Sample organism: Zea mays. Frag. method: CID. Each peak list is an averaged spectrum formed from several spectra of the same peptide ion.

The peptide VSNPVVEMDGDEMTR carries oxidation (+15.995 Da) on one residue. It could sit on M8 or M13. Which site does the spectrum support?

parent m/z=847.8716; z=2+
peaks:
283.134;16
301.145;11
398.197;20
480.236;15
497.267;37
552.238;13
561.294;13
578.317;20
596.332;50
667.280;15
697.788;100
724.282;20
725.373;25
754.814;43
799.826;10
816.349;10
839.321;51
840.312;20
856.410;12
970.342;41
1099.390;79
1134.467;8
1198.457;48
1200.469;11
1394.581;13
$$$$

The modification is on M13: VSNPVVEMDGDEM(+15.99)TR. Looking at y4 at 552.238, y6 at 724.282 and y7 at 839.321, the match is with M13, not with M8.

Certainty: almost certain, 99%
What each peak is:
283.134 b3-H2O
301.145 b3
398.197 b4
480.236 b5-NH3
497.267 b5
552.238 y4
578.317 b6-H2O
596.332 b6
697.788 y12++
724.282 y6
725.373 b7
754.814 y13++
839.321 y7
840.312 y7 13C
856.410 b8
970.342 y8
1099.390 y9
1134.467 y10-CH4SO
1198.457 y10
1394.581 y12